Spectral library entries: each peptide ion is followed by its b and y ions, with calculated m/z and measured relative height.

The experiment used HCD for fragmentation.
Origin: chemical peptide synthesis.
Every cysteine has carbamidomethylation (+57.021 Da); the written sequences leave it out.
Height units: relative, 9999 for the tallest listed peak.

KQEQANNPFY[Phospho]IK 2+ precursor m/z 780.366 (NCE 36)
147.1128 (3899) (y1) / 257.1608 (1600) (b2) / 260.1969 (3000) (y2) / 350.1747 (100) (b6(2+)) / 407.1961 (2099) (b7(2+)) / 455.7225 (700) (b8(2+)) / 503.2265 (5400) (y3) / 514.2620 (500) (b4) /
529.2567 (200) (b9(2+)) / 585.2991 (600) (b5) / 650.2949 (1500) (y4) / 699.3420 (1000) (b6) / 707.3135 (400) (b11(2+)) / 747.3477 (9999) (y5) / 813.3849 (5497) (b7) / 861.3906 (1600) (y6) /
910.4377 (200) (b8) / 975.4335 (1200) (y7) / 1046.4707 (1999) (y8) / 1057.5061 (1500) (b9) / 1174.5293 (100) (y9) / 1300.5358 (600) (b10) / 1303.5719 (700) (y10) / 1413.6199 (300) (b11)

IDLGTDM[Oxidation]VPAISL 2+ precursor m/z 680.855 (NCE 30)
132.1019 (2400) (y1) / 219.1339 (9999) (y2) / 229.1183 (800) (b2) / 332.2180 (600) (y3) / 342.2024 (200) (b3) / 500.3079 (2500) (y5) / 599.3763 (200) (y6) / 615.2985 (700) (b6) /
762.3339 (1400) (b7) / 861.4022 (3601) (b8) / 1029.4921 (1800) (b10) / 1142.5762 (500) (b11)

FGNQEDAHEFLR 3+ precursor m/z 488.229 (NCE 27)
175.1190 (600) (y1) / 205.0972 (2099) (b2) / 288.2030 (300) (y2) / 319.1401 (500) (b3) / 351.1901 (1000) (y5(2+)) / 386.7086 (2400) (y6(2+)) / 435.2714 (1000) (y3) / 444.2221 (900) (y7(2+)) /
447.1987 (200) (b4) / 450.1858 (200) (b8(2+)) / 508.7434 (1600) (y8(2+)) / 564.3140 (800) (y4) / 572.7727 (1300) (y9(2+)) / 629.7942 (3899) (y10(2+)) / 658.3049 (9999) (y11(2+)) / 691.2682 (300) (b6) /
701.3729 (800) (y5) / 772.4100 (500) (y6) / 887.4370 (800) (y7) / 1016.4796 (700) (y8)

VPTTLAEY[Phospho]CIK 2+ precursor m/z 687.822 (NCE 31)
147.1128 (1300) (y1) / 197.1284 (2199) (b2) / 260.1969 (300) (y2) / 298.1761 (1200) (b3) / 399.2238 (600) (b4) / 420.2275 (800) (y3) / 488.7141 (400) (y7(2+)) / 512.3079 (500) (b5) /
539.2380 (300) (y8(2+)) / 583.3450 (300) (b6) / 589.7618 (200) (y9(2+)) / 638.2881 (8900) (y10(2+)) / 663.2572 (2099) (y4) / 712.3876 (200) (b7) / 792.2997 (3000) (y5) / 863.3369 (9999) (y6) /
976.4210 (4099) (y7) / 1077.4686 (5000) (y8) / 1115.4479 (100) (b9) / 1178.5164 (4899) (y9) / 1275.5691 (1000) (y10)

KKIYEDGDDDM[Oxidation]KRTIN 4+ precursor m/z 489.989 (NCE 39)
129.1022 (9999) (b2(2+)) / 133.0608 (7499) (y1) / 246.1448 (300) (y2) / 257.1972 (1600) (b2) / 316.1979 (500) (y5(2+)) / 370.2813 (1300) (b3) / 389.2107 (400) (b6(2+)) / 389.7156 (2600) (y6(2+)) /
447.2291 (1400) (y7(2+)) / 475.2349 (400) (b8(2+)) / 503.2936 (3100) (y4) / 504.7426 (2099) (y8(2+)) / 533.3446 (800) (b4) / 562.2560 (1200) (y9(2+)) / 590.7668 (3000) (y10(2+)) / 631.3886 (2099) (y5) /
648.2803 (1500) (y11(2+)) / 662.3872 (500) (b5) / 778.4240 (800) (y6)